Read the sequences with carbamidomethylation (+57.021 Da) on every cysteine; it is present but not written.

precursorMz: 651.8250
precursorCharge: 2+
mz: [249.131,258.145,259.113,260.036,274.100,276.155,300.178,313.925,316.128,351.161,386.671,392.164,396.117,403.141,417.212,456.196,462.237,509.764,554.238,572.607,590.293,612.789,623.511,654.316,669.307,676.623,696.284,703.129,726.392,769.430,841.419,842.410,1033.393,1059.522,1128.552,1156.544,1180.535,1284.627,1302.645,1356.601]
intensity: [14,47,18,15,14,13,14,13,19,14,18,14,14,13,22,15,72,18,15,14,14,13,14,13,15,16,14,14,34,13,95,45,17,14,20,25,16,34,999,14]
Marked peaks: y2 = 276.155 | y3 = 462.237 | b7 = 726.392 | b8 = 841.419 | b10 = 1156.544 | y2-H2O = 258.145 | a3 = 300.178 | a10 = 1128.552 | parent = 1302.645
Interpretation: GRNPSLTDWEK
Reliability: fairly high
Modified residues: none; Elemental formula: C56H87N17O19; Calculated mass: 1301.6364 Da; Matched intensity: 72%; Bonds covered: 4 of 10; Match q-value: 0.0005; Protein's organism: Saccharomyces cerevisiae; Neutral mass: 1301.635 Da; Residues the ladder does not order: G1-T7

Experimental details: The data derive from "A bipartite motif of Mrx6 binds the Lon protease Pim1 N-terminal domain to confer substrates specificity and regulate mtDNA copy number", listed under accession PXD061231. This one is from Saccharomyces cerevisiae. The sample: material: mitochondria. Peptides were generated by digestion with trypsin. Run on impact II. Fragment peaks have been charge-reduced to 1+ wherever their charge could be determined.